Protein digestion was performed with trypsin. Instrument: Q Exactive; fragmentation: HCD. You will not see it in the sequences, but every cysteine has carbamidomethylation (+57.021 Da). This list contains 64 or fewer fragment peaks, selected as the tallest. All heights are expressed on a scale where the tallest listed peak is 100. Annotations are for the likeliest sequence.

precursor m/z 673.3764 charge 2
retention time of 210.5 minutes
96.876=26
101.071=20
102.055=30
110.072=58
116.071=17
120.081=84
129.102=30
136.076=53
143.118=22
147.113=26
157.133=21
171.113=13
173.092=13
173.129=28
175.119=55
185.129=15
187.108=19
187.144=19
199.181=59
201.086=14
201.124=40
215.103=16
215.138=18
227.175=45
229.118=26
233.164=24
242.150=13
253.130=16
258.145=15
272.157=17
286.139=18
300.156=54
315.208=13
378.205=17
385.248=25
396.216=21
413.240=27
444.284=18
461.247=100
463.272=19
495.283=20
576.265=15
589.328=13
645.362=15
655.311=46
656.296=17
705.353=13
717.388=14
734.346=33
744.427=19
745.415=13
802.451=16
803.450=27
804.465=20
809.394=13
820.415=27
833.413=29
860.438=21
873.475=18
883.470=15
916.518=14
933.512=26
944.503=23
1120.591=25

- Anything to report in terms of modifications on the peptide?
  Yes, it has deamidation on N2.

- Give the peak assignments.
  y1 +P (116.071) | y2 +H (253.130) | y4 +PL (463.272) | y7 +ELD (820.415) | y8 +L (933.512) | b2 +IN(deam) (229.118) | b3 +A (300.156) | b4 +L (413.240) | b8 (883.470) | b4-NH3 (396.216) | a2 (201.124) | a3 (272.157) | a4 (385.248) | immonium E (102.055) | immonium H (110.072)

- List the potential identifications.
  1. IN(deam)ALLELDPLHP 99%

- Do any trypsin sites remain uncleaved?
  No site was missed.